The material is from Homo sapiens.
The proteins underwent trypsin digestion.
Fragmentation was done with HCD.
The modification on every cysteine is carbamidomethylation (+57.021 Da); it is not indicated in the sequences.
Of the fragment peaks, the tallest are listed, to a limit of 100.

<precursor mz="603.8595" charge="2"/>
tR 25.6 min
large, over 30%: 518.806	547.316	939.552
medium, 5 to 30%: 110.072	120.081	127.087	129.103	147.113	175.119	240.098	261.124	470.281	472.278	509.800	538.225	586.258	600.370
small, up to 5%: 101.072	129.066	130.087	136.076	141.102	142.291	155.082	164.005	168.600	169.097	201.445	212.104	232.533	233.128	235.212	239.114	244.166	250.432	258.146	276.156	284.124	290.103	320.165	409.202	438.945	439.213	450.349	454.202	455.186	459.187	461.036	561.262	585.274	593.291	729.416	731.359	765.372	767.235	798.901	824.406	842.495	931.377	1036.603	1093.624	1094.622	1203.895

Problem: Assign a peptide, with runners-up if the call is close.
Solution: IGPPLEKPVEK (prob. 99%)

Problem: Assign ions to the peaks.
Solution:
* 127.087 = internal GP-CO
* 129.103 = y1-H2O+
* 130.087 = y1-NH3+
* 147.113 = y1+
* 155.082 = internal GP
* 258.146 = y2-H2O+
* 276.156 = y2+
* 470.281 = y8++
* 472.278 = y4+
* 509.800 = y9-H2O++
* 518.806 = y9++
* 547.316 = y10++
* 600.370 = y5+
* 729.416 = y6+
* 842.495 = y7+
* 939.552 = y8+
* 1036.603 = y9+
* 1093.624 = y10+
* 1094.622 = y10+ isotope

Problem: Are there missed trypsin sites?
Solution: Count: 0.

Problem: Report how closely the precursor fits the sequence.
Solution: Error in ppm: +2.0 (calculated m/z 603.8583).

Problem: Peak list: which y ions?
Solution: y1, y2, y4, y5, y6, y7, y8, y9 and y10.